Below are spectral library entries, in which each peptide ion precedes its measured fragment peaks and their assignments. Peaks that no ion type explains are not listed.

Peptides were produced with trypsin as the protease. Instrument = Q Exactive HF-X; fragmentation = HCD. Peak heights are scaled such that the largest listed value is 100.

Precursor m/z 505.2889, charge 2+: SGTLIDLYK
117.068 16 a2
129.104 43 y1-H2O
130.088 20 y1-NH3
131.083 8 GT-CO internal
136.078 23 immonium Y
145.063 26 b2
147.115 47 y1
159.079 11 GT internal
187.147 37 TL-CO internal
197.131 16 TL-H2O internal
199.183 14 LI-CO internal
215.142 16 TL internal
218.118 6 a3
227.178 7 LI internal
228.101 20 b3-H2O
246.113 27 b3
310.181 40 y2
341.187 18 b4-H2O
342.208 28 LID internal
382.736 9 y6++
423.266 28 y3
424.259 11 y7-H2O++
452.767 31 y8-H2O++
496.285 12 p-H2O++
538.294 47 y4
569.296 8 b6-H2O
651.380 100 y5
764.466 56 y6
865.514 13 y7
922.532 8 y8
How sure: 99%

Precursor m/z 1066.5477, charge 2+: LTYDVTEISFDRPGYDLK
129.104 23 y1-H2O
130.088 12 y1-NH3
136.078 37 immonium Y
147.115 32 y1
173.131 38 VT-CO internal
187.147 19 a2
201.126 27 VT internal
215.142 40 b2
242.190 9 y2-H2O
260.201 98 y2
279.101 13 YD internal
360.197 15 b3-H2O
375.230 11 y3
380.151 30 TYD internal
479.220 20 TYDV internal
493.237 66 b4
564.313 17 a5
574.297 14 b5-H2O
592.309 20 b5
675.344 12 b6-H2O
692.373 32 y6
770.895 11 y13++
804.390 22 b7-H2O
820.431 25 y14++
822.401 15 b7
848.476 41 y7
877.945 12 y15++
959.479 32 y16++
963.503 15 y8
1010.005 14 y17++
1057.542 18 p-H2O++
1110.575 26 y9
1197.607 100 y10
1310.692 51 y11
1439.738 30 y12
1440.727 32 b12
1540.789 66 y13
1639.846 11 y14
1754.885 9 y15
1872.902 23 b16
How sure: 99%

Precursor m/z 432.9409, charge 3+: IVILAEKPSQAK
129.104 30 y1-H2O
130.088 12 y1-NH3
147.115 22 y1
185.168 100 a2
201.126 10 y2-NH3
213.163 33 b2
415.237 6 y4-H2O
429.744 9 y8++
486.286 16 y9++
542.832 10 y10++
787.441 5 y7
858.480 13 y8
How sure: 98%

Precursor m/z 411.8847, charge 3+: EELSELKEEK
102.057 21 a1
129.104 42 y1-H2O
130.088 15 y1-NH3
147.115 23 y1
231.101 12 a2
241.086 28 b2-H2O
258.148 20 y2-H2O
259.097 6 b2
276.160 19 y2
323.697 18 y5++
371.235 4 ELK internal
379.214 24 y6-H2O++
387.193 15 y3-H2O
388.223 7 y6++
405.205 14 y3
422.730 6 y7-H2O++
431.736 100 y7++
441.205 4 b4-H2O
479.275 5 y8-H2O++
488.279 33 y8++
500.276 4 ELKE internal
533.301 25 y4
543.796 13 y9-H2O++
628.375 4 y5-H2O
646.386 35 y5
775.431 14 y6
862.465 25 y7
How sure: 99%

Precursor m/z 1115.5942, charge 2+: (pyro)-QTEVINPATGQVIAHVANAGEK
129.104 4 y1-H2O
147.115 6 y1
212.106 3 NP internal
228.137 3 IN internal
229.120 3 EV internal
257.129 3 ANA internal
270.147 3 PAT internal
283.144 5 NPA internal
324.123 6 b3-H2O
327.207 6 VIN internal
333.181 10 y3
342.134 29 b3
384.194 5 NPAT internal
404.220 7 y4
413.209 32 a4
423.194 4 b4-H2O
441.204 100 b4
455.231 6 PATGQ internal
518.266 10 y5
526.296 9 a5
554.291 45 b5
589.303 19 y6
668.334 13 b6
688.373 10 y7
697.882 4 y14++
765.385 4 b7
772.924 4 y16-H2O++
773.421 5 y16-NH3++
781.929 61 y16++
819.394 3 b8-NH3
825.433 18 y8
830.444 6 y17-NH3++
836.427 3 b8
838.952 34 y17++
895.494 12 y18++
896.471 22 y9
945.031 3 y19++
1009.557 19 y10
1106.590 6 p-H2O++
1107.083 13 p-NH3++
1108.626 9 y11
1221.635 4 b12
1236.694 4 y12
1293.710 22 y13
1394.750 16 y14
1465.800 5 y15
1545.833 4 y16-NH3
1562.852 45 y16
1641.884 4 b16
1659.882 4 y17-NH3
1676.898 17 y17
How sure: 99%